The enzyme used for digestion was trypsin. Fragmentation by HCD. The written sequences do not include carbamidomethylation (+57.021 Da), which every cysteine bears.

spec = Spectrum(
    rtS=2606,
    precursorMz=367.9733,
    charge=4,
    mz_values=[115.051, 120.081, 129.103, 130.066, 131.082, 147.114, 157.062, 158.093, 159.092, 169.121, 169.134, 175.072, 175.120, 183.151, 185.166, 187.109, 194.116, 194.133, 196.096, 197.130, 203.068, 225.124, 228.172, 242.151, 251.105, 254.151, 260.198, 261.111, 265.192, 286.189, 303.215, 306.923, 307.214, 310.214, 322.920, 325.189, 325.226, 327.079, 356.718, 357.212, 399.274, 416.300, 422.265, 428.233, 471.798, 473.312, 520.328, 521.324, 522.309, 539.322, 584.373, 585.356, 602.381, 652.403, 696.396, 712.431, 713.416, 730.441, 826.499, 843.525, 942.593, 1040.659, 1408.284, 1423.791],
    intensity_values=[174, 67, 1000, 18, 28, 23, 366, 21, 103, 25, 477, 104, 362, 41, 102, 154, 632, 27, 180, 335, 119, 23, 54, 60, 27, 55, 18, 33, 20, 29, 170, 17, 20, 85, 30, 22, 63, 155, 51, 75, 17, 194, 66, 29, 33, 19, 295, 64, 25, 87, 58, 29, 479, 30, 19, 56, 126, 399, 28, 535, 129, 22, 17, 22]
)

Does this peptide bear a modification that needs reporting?
The answer is no.

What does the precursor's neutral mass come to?
From (m/z − 1.00728) × 4 we get 1467.864 Da.

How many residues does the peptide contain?
Length: 12 residues.

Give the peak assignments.
843.525 y6, 602.381 y4, 169.134 internal PV-CO, 730.441 y5, 175.120 y1, 197.130 internal PV, 520.328 y8(2+), 416.300 y3, 303.215 y2, 942.593 y7, 713.416 y5-NH3, 203.068 b2, 175.072 a2, 159.092 W immonium, 310.214 internal PVI, 357.212 y5-NH3(2+), 422.265 y6(2+), 325.226 internal VKP, 242.151 internal IQ, 584.373 y9(2+), 228.172 internal VK, 471.798 y7(2+), 286.189 y2-NH3, 585.356 y4-NH3, 428.233 internal IQW, 826.499 y6-NH3, 158.093 y1-NH3, 399.274 y3-NH3

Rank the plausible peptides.
* SDVKPVIQWLKR (99%)

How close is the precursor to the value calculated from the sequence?
From the calculated m/z, 367.9713, an error of +5.4 ppm follows.

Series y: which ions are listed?
y1, y2, y3, y4, y5, y6, y7, y8 and y9.

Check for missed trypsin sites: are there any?
1, namely after K11.